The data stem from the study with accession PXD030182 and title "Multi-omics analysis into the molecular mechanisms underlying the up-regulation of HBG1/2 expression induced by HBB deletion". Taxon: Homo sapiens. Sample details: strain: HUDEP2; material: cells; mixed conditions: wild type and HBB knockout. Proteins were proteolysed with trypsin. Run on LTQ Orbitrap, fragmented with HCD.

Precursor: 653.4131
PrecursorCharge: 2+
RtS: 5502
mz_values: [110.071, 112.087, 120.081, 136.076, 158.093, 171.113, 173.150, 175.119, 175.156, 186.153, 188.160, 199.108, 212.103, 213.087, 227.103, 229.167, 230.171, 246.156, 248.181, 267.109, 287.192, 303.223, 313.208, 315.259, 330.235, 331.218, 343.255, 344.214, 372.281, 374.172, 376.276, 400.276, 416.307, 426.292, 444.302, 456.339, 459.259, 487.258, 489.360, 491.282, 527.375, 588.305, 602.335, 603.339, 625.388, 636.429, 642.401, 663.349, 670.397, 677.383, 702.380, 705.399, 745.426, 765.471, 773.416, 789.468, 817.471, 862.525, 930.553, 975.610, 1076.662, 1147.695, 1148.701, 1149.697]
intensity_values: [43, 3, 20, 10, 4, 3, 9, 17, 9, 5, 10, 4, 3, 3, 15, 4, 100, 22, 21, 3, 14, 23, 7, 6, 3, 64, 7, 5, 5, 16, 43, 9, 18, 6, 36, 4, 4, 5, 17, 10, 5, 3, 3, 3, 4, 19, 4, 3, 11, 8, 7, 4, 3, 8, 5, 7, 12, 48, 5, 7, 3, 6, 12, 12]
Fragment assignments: 376.276 -> y1, 489.360 -> y2, 636.429 -> y3, 765.471 -> y4, 862.525 -> y5, 975.610 -> y6, 331.218 -> b1, 444.302 -> b2, 670.397 -> b4, 817.471 -> b5, 930.553 -> b6, 426.292 -> b2-H2O, 303.223 -> a1, 416.307 -> a2, 642.401 -> a4, 789.468 -> a5, 199.108 -> int PE-CO, 227.103 -> int PE, 374.172 -> int PEF, 487.258 -> int LPEF, 120.081 -> Imm-F, 230.171 -> cleaved tag
Top hit: [TMT6plex]-TLPEFIK[TMT6plex]
P(correct): 0.99
Other candidates: none in contention
Modified residues: a TMT 6/10/11-plex tag on the N-terminus and a TMT 6/10/11-plex tag on K7
Chemical formula: C57[13C]8H106N10[15N]2O15
Mass error: +0.5 ppm
Share of listed intensity explained: 61%
Cleavages seen: 6 of 6
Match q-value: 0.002
Protein's organism: Homo sapiens
Precursor neutral mass: 1304.812 Da
Order taken from the database: none